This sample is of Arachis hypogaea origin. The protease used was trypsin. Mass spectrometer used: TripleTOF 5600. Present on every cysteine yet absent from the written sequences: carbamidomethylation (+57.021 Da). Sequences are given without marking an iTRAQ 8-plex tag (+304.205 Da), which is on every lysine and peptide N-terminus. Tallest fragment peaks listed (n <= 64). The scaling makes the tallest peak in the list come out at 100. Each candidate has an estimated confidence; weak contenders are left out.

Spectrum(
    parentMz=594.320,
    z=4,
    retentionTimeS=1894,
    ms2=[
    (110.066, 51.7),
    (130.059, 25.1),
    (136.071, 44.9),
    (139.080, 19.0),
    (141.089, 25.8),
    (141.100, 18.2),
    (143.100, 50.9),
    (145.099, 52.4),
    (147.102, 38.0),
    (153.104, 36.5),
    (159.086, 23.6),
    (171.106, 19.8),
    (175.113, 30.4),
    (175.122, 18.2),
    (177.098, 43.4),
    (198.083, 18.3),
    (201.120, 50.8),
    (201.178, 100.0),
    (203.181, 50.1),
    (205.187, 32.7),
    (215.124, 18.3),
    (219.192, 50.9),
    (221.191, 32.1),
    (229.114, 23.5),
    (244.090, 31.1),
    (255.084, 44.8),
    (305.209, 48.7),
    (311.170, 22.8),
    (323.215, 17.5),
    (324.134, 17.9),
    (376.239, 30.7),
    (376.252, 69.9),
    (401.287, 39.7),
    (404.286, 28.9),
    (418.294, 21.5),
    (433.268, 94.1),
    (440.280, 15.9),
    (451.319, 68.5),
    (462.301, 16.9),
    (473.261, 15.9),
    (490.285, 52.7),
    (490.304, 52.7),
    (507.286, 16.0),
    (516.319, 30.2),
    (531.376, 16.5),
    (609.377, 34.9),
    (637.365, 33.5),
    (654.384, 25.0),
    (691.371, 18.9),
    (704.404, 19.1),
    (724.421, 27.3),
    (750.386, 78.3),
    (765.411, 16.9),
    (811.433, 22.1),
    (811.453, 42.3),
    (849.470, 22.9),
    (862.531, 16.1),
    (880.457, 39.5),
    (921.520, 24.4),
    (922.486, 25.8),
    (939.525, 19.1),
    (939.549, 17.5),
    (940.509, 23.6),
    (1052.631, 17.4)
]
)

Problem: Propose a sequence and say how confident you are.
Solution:
#1 QGFQDIGANSLQSAHDLLR [very high]

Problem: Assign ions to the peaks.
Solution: 433.268 [b1], 490.285 [b2], 401.287 [y3], 880.457 [b5], 609.377 [a3], 637.365 [b3], 516.319 [y4], 724.421 [y6], 922.486 [y8-NH3], 811.433 [y7], 939.525 [y8], 691.371 [y13++], 175.122 [y1], 324.134 [int AHD], 462.301 [a2], 765.411 [b4], 473.261 [b2-NH3]

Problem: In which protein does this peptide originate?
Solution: Inosine-5'-monophosphate dehydrogenase (Ahy_A02g006598, A0A445EAD2), residues 455 to 473; number of other genes with the same peptide: 3.

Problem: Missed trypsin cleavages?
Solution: None.

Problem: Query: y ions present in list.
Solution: y1, y3, y4, y6, y7, y8 and y13.